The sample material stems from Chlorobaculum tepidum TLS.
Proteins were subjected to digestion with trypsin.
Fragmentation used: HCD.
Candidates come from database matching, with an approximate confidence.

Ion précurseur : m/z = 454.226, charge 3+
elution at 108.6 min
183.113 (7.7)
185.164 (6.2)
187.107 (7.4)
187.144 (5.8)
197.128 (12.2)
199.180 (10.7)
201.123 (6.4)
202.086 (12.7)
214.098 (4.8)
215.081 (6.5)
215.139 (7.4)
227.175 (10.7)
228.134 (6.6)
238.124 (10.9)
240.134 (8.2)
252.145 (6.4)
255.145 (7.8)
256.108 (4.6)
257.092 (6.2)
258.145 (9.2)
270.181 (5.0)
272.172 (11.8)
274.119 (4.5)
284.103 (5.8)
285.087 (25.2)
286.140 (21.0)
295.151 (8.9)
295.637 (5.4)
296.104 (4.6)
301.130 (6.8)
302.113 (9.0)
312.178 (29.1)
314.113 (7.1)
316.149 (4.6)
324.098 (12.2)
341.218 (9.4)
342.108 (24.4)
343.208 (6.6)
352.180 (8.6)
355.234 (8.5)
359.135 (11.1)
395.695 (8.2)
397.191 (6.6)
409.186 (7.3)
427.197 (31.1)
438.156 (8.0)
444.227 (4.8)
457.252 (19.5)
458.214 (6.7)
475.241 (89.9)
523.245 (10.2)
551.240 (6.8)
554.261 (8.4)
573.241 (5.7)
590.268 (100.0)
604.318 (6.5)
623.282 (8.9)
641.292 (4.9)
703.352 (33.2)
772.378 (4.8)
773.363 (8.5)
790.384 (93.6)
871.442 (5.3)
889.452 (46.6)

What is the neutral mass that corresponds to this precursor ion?
Using (m/z − 1.00728) × 3, the mass is 1359.656 Da.

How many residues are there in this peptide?
11 amino acid residues.

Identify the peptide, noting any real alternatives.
{"WDGIVSIDYHR": "99%"}

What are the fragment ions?
183.113: int. SI-H2O | 187.107: int. VS | 201.123: int. SI | 238.124: y3^2 | 270.181: int. GIV | 274.119: a2 | 284.103: b2-H2O | 286.140: int. DGI | 295.151: y2-NH3 | 295.637: y4^2 | 301.130: int. YH | 302.113: b2 | 312.178: y2 | 316.149: int. SID | 352.180: y5^2 | 359.135: b3 | 395.695: y6^2 | 458.214: y3-NH3 | 475.241: y3 | 573.241: y4-NH3 | 590.268: y4 | 703.352: y5 | 772.378: y6-H2O | 773.363: y6-NH3 | 790.384: y6 | 871.442: y7-H2O | 889.452: y7